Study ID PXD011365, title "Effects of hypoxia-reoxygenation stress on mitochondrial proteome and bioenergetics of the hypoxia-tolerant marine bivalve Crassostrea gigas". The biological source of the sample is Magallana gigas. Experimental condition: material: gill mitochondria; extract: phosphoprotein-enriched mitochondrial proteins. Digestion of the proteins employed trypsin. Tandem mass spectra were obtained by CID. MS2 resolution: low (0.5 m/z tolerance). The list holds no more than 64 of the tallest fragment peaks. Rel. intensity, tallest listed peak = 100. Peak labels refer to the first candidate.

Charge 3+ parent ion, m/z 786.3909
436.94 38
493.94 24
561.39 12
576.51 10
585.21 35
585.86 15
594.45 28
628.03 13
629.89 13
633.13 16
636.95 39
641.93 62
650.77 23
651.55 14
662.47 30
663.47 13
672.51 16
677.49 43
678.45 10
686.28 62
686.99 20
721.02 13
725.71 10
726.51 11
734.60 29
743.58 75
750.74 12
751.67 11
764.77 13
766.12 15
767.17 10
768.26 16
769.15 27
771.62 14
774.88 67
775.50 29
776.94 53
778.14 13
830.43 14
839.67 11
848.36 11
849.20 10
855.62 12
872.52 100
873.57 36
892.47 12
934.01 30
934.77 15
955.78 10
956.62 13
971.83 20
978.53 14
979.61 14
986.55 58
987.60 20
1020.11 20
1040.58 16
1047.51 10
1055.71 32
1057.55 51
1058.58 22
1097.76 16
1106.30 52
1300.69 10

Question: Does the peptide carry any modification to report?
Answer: Negative.

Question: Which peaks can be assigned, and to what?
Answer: 561.39 (y(5)), 662.47 (y(6)), 775.50 (y(7)), 872.52 (y(8)), 436.94 (y(8) 2+), 986.55 (y(9)), 493.94 (y(9) 2+), 1057.55 (y(10)), 892.47 (y(16) 2+), 594.45 (b(11) 2+), 1300.69 (b(12)), 650.77 (b(12) 2+), 686.28 (b(13) 2+), 743.58 (b(14) 2+), 848.36 (b(16) 2+), 1020.11 (b(19) 2+), 1055.71 (b(20) 2+), 1106.30 (b(21) 2+), 1040.58 (y(10)-NH3), 641.93 (b(12)-H2O 2+), 677.49 (b(13)-H2O 2+ or y(18) 3+), 663.47 (y(6) isotope), 873.57 (y(8) isotope), 987.60 (y(9) isotope)

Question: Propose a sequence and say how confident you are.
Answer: SGPSDMHIFQSIANPLTNQATK (99%)

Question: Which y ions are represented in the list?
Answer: y5, y6, y7, y8, y9, y10 and y16.

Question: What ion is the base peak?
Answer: The peak at m/z 872.52 comes from y(8), that is, the last 8 residues (PLTNQATK), charge 1+.

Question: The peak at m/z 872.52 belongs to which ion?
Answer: Identity of m/z 872.52: y(8) - the last 8 residues (PLTNQATK), charge 1+.

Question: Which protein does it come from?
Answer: SH3 domain-containing protein (A0A8W8NMK0), residues 164 to 185.